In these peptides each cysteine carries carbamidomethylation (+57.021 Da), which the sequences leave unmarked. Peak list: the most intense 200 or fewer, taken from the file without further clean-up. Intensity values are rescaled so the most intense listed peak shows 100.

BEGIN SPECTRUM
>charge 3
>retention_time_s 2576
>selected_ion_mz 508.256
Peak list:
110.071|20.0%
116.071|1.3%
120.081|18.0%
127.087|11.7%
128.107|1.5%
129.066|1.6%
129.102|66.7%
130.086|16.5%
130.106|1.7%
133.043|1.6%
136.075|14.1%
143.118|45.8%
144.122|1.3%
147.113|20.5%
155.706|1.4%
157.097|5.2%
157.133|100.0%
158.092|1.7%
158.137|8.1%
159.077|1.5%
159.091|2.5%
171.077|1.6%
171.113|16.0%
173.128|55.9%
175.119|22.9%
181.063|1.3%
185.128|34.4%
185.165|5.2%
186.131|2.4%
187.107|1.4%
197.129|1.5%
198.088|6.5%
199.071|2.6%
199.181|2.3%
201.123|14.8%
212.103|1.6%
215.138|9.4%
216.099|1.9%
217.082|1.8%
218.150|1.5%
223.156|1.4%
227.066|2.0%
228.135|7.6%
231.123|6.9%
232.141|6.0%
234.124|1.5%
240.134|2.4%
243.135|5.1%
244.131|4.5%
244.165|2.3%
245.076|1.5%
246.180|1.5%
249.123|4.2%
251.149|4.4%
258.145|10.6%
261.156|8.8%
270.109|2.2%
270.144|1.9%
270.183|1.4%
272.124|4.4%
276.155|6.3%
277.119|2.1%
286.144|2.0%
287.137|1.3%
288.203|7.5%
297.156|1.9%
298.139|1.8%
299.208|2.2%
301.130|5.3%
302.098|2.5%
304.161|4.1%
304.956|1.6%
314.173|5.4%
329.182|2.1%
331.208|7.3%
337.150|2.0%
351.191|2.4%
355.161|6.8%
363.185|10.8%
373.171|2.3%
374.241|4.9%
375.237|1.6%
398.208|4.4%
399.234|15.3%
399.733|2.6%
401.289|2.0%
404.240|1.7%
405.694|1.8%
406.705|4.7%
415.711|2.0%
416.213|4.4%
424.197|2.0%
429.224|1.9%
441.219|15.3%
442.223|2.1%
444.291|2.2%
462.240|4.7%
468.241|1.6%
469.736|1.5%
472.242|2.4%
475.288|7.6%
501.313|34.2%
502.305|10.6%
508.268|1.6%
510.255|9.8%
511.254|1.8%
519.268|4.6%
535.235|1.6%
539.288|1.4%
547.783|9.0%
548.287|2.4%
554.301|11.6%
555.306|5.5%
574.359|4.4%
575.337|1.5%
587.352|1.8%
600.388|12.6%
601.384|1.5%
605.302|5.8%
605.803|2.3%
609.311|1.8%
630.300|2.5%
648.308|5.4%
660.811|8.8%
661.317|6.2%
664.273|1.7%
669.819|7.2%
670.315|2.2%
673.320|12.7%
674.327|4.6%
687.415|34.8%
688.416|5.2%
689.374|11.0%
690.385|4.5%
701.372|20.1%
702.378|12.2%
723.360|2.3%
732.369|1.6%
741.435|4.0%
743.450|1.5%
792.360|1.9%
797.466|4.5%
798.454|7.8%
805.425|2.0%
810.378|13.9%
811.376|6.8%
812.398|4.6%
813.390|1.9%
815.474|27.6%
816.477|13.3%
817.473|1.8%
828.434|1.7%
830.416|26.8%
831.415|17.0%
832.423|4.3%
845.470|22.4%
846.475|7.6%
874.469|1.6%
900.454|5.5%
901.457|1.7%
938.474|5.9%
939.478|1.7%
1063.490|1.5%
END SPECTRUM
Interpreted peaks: 147.113 y1 +K, 276.155 y2 +E, 363.185 y3 +S, 510.255 y4 +F, 673.320 y5 +Y, 810.378 y6 +H, 405.694 y6^2, 938.474 y7 +K, 469.736 y7^2, 519.268 y8^2 +V, 547.783 y9^2 +G, 605.302 y10^2 +D, 669.819 y11^2 +E, 185.128 b2 +AL, 314.173 b3 +E, 129.102 y1-H2O, 130.086 y1-NH3, 258.145 y2-H2O, 792.360 y6-H2O, 660.811 y11-H2O^2, 157.133 a2, 272.124 internal DGV, 302.098 internal EDG, 429.224 internal KHY, 110.071 Imm-H, 120.081 Imm-F, 136.075 Imm-Y, 130.106 y1-H2O 13C, 158.137 a2 13C, 186.131 b2 13C, 511.254 y4 13C, 548.287 y9^2 13C, 605.803 y10^2 13C, 661.317 y11-H2O^2 13C, 670.315 y11^2 13C, 674.327 y5 13C, 811.376 y6 13C, 939.478 y7 13C
Top hit: ALEDGVKHYFSEK 0.99
Chemical formula: C69H103N17O22; Calculated mass: 1521.7464 Da; Bond coverage: 11 of 12; Species: Dreissena polymorpha; Observed mass: 1521.746 Da
Looks chimeric with: ALEFLHER, charge 2, m/z 507.77; its peaks: 175.119 y1, 304.161 y2, 441.219 y3, 554.301 y4, 701.372 y5, 830.416 y6

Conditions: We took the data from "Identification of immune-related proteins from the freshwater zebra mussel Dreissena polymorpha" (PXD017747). The sample was prepared from Dreissena polymorpha. Cleaved with trypsin. Spectra were acquired on Q Exactive HF.